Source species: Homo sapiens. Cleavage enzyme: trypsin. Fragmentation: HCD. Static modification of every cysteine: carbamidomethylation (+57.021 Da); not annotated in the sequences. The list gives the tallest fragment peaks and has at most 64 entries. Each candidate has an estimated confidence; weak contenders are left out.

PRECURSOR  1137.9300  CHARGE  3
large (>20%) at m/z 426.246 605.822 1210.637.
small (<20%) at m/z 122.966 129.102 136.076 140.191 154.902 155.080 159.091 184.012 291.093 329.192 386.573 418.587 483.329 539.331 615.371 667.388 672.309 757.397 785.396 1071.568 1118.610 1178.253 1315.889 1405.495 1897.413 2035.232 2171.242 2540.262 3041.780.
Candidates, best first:
* QEKALGILTYLGQSAAEAQTQPPWYQLPPGR | about even
Observed mass: 3410.768 Da
Peaks accounted for: 136.076 (imm Y); 155.080 (int(PG)); 159.091 (imm W); 329.192 (y3); 426.246 (y4); 539.331 (y5); 605.822 (y10++); 667.388 (y6); 785.396 (int(PPWYQL)); 1210.637 (y10)